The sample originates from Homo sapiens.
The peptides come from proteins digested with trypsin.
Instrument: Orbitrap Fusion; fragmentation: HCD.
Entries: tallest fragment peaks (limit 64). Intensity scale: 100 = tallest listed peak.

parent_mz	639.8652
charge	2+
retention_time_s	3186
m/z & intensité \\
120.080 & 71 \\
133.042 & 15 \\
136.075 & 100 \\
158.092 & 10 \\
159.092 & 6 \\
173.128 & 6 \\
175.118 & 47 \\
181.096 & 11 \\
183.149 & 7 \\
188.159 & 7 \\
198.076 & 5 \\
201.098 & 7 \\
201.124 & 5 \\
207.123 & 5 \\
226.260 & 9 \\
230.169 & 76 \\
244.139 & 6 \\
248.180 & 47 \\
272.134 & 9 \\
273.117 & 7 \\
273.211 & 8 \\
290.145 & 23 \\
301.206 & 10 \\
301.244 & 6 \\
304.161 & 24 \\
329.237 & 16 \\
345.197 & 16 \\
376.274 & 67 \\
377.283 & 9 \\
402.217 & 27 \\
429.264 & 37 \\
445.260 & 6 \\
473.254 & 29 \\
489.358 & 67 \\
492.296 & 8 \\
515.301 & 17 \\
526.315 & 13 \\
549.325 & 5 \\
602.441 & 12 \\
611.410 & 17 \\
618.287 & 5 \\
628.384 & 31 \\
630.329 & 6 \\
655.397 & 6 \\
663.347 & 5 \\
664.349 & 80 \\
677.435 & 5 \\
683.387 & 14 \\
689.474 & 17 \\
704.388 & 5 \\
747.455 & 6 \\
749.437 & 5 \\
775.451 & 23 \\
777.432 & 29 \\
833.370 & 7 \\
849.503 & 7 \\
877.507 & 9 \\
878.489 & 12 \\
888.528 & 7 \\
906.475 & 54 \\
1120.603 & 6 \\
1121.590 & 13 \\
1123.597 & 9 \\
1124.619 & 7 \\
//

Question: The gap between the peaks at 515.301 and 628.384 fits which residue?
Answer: The gap equals 113.083 and corresponds to leucine or isoleucine (L/I), which has a residue mass of 113.084.

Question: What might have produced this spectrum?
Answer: [+229.1629]-GDLLFLTN[+0.9840]R [0.99]

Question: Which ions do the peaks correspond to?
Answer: 175.12 y_1+, 290.15 y_2+, 877.51 y_7+, 402.22 b_2+, 515.30 b_3+, 628.38 b_4+, 775.45 b_5+, 888.53 b_6+, 158.09 y_1-NH3+, 272.13 y_2-H2O+, 273.12 y_2-NH3+, 747.46 a_5+, 120.08 F immonium, 230.17 intact tag

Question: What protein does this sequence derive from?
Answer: Signal peptidase complex catalytic subunit SEC11A (SEC11A, P67812), residues 64 to 72.